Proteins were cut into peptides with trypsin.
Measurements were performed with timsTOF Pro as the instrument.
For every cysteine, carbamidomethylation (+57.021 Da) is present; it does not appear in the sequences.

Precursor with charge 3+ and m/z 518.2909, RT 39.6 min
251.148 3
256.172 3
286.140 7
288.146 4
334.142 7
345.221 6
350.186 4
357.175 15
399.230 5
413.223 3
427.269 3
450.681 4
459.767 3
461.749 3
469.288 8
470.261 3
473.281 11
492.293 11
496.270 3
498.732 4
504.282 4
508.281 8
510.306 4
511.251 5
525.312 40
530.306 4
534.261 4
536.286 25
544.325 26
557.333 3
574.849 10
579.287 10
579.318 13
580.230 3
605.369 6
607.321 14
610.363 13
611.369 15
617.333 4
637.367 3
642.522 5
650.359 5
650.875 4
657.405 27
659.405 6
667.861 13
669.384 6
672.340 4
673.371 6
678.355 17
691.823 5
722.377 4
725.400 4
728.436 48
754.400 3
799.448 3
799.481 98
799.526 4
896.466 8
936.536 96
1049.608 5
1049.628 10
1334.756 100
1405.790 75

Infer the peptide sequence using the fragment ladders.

The precursor appears at m/z 518.2909 with charge 3+; its neutral mass is 1551.851 Da.

Start at 19.018 (water plus a proton) and follow the y series from the C-terminus:
y? 345.221: +326.203 = an open gap
y? 473.281: +128.060 = Q
y? 544.325: +71.044 = A
y? 657.405: +113.080 = L/I
y? 728.436: +71.031 = A
y? 799.481: +71.045 = A
y? 936.536: +137.055 = H
y? 1049.628: +113.092 = L/I
y? 1334.756: +285.128 = a gap (could be E + R, or V + W, in either order)
y? 1405.790: +71.034 = A
From the final y ion to the whole peptide (MH+): 147.07 = F

b ions read from the N-terminal end; the starting point is a proton (1.007):
b? 334.142: +333.135 = a gap (could be F + W, in either order)
b? 617.333: +283.191 = an open gap
b? 754.400: +137.067 = H
b? 896.466: +142.066 = tentatively A + A

Between the cleavages of b 334.142 and y 1334.756, by the precursor mass: 115.03 = D
Between the cleavages of b 334.142 and y 1049.628, by the precursor mass: 170.10 = a gap (could be A + V, or G + L/I, in either order)

Result: FAD<gap 170.10>LHAALAQ<gap 326.203>, incomplete where a mass is shown. Leu and Ile weigh the same, so both are written L.

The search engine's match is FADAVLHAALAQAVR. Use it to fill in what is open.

- AV: calculated 170.106, observed 170.10
- AVR: calculated 326.207, observed 326.203
Whole peptide: calculated 1551.852 Da, measured 1551.851.

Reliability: 0.99
Assignments: 345.221 = y3, 473.281 = y4, 544.325 = y5, 657.405 = y6, 728.436 = y7, 799.481 = y8, 936.536 = y9, 1049.628 = y10, 525.312 = y10++, 574.849 = y11++, 610.363 = y12++, 1334.756 = y13, 1405.790 = y14, 334.142 = b3, 617.333 = b6, 754.400 = b7, 413.223 = b8++, 896.466 = b9, 496.270 = b10-H2O++, 251.148 = LH internal, 286.140 = DAV internal, 357.175 = ADAV internal